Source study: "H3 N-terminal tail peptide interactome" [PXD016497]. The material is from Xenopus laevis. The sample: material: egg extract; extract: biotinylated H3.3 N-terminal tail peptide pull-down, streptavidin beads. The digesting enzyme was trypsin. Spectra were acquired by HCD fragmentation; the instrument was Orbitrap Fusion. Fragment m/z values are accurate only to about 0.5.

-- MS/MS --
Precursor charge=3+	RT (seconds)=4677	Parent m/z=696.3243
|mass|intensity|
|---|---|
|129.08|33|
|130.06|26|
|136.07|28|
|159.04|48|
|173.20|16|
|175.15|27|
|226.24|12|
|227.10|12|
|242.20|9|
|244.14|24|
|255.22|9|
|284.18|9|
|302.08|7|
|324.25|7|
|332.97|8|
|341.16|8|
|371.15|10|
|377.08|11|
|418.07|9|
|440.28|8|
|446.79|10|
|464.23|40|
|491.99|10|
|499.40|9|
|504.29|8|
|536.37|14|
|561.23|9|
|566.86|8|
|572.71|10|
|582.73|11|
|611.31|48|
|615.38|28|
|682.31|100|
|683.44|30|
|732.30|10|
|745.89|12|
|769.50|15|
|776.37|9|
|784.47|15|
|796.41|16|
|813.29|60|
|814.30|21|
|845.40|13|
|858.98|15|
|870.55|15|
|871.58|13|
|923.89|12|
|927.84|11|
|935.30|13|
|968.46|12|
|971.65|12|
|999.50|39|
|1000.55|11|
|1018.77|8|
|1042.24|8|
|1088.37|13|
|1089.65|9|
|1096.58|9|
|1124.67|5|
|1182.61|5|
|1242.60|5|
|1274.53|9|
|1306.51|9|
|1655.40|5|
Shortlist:
1. LKEEDMVNEWMAFSTTR (confidence 0.99)
PTMs: none; Theoretical neutral mass: 2085.9500 Da; Error: +0.5 ppm; Explained intensity: 53%; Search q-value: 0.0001
Ion assignments: imm(W) 159.04; y1 175.15; b2 242.20; b3 371.15; y3 377.08; y4 464.23; y5 611.31; b5 615.38; y6 682.31; y6 isotope 683.44; y7-NH3 796.41; y7 813.29; y7 isotope 814.30; b7 845.40; y14^2+ 858.98; y15^2+ 923.89; y8 999.50; y8 isotope 1000.55; b9 1088.37; y10 1242.60; b10 1274.53